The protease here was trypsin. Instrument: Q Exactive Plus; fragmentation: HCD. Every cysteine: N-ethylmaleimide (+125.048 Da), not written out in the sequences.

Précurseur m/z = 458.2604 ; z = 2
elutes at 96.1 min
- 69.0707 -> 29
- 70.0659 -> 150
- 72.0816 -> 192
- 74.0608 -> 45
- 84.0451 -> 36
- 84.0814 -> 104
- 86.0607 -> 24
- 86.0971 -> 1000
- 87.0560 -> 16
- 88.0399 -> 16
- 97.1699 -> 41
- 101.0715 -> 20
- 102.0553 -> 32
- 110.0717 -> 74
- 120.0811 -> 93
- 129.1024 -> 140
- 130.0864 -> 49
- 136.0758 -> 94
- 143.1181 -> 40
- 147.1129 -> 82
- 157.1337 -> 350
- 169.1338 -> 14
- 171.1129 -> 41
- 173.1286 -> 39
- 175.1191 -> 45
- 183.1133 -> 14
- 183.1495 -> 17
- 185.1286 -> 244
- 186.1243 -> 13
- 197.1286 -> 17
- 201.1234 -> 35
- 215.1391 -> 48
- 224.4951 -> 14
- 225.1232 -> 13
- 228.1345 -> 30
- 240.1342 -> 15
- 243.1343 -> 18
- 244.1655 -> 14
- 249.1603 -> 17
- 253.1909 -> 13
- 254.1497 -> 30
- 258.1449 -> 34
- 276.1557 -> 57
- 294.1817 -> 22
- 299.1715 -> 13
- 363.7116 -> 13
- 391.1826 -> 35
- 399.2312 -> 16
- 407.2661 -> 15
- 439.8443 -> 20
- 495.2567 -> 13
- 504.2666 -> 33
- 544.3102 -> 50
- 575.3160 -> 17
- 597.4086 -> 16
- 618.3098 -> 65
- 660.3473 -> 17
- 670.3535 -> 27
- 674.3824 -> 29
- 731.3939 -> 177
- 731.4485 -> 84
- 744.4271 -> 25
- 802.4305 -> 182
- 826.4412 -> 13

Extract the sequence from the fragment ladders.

Precursor record: m/z 458.2604 | charge 2+ | neutral mass 914.506 Da.

y series | from C-terminus | start H2O + H+ (19.018):
y1 147.1129: +128.0951 = K
y2 276.1557: +129.0428 = E
y3 391.1826: +115.0269 = D
y4 504.2666: +113.0840 = L/I
y5 618.3098: +114.0432 = N
y6 731.3939: +113.0841 = L/I
y7 802.4305: +71.0366 = A
Beyond the last y ion, up to the whole peptide (MH+): 113.08 = L/I

matched_peptide = IALNLDEK; calculated_mass = 914.507 Da. Telling L from I takes more than these masses.

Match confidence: 0.99
Fragment ions: 86.10 [immonium L/I] | 157.13 [a2] | 185.13 [b2] | 802.43 [y7] | 731.39 [y6] | 129.10 [y1-H2O] | 84.08 [immonium K-NH3] | 147.11 [y1] | 618.31 [y5] | 276.16 [y2] | 130.09 [y1-NH3] | 84.05 [immonium E-H2O] | 391.18 [y3] | 258.14 [y2-H2O] | 504.27 [y4] | 102.06 [immonium E] | 228.13 [internal LN] | 87.06 [immonium N] | 88.04 [immonium D] | 299.17 [internal ALN]